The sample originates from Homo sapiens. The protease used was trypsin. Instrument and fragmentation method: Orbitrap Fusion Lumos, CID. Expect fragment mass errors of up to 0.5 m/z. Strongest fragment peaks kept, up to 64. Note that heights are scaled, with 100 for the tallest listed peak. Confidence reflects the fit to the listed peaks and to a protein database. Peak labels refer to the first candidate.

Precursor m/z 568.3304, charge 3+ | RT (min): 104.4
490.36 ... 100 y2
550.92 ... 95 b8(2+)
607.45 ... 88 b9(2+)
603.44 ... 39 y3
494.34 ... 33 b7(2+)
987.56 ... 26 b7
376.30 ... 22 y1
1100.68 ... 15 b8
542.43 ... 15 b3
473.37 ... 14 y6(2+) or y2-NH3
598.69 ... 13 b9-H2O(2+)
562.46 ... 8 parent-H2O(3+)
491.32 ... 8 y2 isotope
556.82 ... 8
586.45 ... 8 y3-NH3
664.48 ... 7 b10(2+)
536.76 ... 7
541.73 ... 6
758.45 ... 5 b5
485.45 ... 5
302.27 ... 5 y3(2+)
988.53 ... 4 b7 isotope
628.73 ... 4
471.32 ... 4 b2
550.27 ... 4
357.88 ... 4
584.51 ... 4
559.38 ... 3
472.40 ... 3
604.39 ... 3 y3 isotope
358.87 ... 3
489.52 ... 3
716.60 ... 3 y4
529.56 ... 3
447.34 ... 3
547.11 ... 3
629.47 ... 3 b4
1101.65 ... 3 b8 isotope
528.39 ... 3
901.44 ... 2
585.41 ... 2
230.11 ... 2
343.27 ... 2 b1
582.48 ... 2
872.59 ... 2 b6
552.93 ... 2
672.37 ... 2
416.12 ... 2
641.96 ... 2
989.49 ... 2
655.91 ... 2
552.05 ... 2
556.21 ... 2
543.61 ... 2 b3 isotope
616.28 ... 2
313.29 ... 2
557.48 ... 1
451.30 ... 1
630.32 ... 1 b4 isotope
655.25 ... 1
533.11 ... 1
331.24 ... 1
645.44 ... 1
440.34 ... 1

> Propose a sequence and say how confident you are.
[TMT6plex]-LQASENDLLNK[TMT6plex]
Confidence: high

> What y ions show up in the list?
y1, y2, y3 and y4.

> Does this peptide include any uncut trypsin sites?
It has none.